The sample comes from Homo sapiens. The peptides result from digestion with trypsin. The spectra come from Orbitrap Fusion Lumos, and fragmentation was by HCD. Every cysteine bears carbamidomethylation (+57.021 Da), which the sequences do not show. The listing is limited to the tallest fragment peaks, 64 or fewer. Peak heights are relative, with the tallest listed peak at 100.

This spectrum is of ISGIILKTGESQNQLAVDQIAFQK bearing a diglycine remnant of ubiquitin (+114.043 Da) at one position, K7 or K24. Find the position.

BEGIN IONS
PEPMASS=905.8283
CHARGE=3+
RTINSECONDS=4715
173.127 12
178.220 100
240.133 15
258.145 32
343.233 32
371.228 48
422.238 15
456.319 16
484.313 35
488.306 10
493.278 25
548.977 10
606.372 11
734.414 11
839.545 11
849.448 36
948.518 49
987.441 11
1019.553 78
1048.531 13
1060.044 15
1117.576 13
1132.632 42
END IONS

Localized to K7: ISGIILK(gg)TGESQNQLAVDQIAFQK. The ions y_8 at 948.518, y_9 at 1019.553 and y_10 at 1132.632 fit K7 and not K24.

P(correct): 0.99
Peak identities: a_2 = 173.127, b_3-H2O = 240.133, b_3 = 258.145, a_4 = 343.233, b_4 = 371.228, y_3 = 422.238, a_5 = 456.319, b_5 = 484.313, y_4 = 493.278, y_5 = 606.372, y_6 = 734.414, b_7 = 839.545, y_7 = 849.448, y_8 = 948.518, y_9 = 1019.553, y_18(2+) = 1060.044, y_10 = 1132.632